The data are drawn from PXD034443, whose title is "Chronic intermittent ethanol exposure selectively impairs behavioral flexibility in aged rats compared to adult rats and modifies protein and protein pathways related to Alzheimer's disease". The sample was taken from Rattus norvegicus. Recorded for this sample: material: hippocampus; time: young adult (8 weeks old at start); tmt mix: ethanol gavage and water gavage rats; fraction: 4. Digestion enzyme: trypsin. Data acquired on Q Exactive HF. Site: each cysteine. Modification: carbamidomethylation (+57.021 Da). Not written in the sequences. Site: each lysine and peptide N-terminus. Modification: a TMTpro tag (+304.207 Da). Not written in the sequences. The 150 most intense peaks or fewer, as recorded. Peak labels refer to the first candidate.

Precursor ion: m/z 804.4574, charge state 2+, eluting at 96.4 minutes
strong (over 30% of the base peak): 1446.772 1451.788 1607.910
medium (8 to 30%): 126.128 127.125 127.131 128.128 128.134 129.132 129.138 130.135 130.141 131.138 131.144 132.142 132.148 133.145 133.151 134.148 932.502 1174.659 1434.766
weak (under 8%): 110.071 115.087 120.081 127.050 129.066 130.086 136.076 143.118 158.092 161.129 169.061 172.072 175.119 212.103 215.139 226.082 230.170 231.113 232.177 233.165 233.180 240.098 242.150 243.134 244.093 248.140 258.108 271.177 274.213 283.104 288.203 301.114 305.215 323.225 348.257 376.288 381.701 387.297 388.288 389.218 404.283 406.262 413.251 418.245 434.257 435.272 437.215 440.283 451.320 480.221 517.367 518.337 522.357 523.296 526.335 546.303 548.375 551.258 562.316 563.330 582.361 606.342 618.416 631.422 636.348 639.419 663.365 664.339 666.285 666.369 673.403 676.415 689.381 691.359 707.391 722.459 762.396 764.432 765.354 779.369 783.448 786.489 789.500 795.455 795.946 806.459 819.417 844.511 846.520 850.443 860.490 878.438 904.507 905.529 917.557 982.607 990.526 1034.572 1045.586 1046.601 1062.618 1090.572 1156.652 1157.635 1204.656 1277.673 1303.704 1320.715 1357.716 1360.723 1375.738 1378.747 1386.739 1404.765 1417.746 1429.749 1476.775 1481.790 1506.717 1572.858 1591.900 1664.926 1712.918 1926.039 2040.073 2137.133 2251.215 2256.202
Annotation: 120.081 [Imm-F]; 126.128 [tag reporter]; 127.125 [tag reporter]; 127.131 [tag reporter]; 128.128 [tag reporter]; 128.134 [tag reporter]; 129.132 [tag reporter]; 129.138 [tag reporter]; 130.135 [tag reporter]; 130.141 [tag reporter]; 131.138 [tag reporter]; 131.144 [tag reporter]; 132.142 [tag reporter]; 132.148 [tag reporter]; 133.145 [tag reporter]; 133.151 [tag reporter]; 134.148 [tag reporter]; 158.092 [y1-NH3]; 175.119 [y1]; 271.177 [y2-NH3]; 288.203 [y2]; 305.215 [tag ion]; 406.262 [a1]; 418.245 [y3-NH3]; 434.257 [b1]; 435.272 [y3]; 546.303 [y4-NH3]; 562.316 [b2]; 563.330 [y4]; 663.365 [a3]; 676.415 [y5]; 691.359 [b3]; 762.396 [b4]; 789.500 [y6]; 795.455 [p-H2O²⁺]; 795.946 [p-NH3²⁺]; 819.417 [b5]; 846.520 [y7]; 904.507 [a6]; 917.557 [y8]; 932.502 [b6]; 1045.586 [b7]; 1156.652 [y10-H2O]; 1157.635 [y10-NH3]; 1174.659 [y10]; 1320.715 [b9]; 1607.910 [p]
Sequence: EQEAGLLQFLR
Reliability: confident, 99%
Mods: only the fixed ones
Chemical formula: C66[13C]7H119N17[15N]2O21
Precursor mass error: -0.1 ppm
Matched intensity: 64%
From protein: Hsp70-binding protein 1 (Hspbp1, Q6IMX7)
Location: 216-226
Measured neutral mass: 1606.900 Da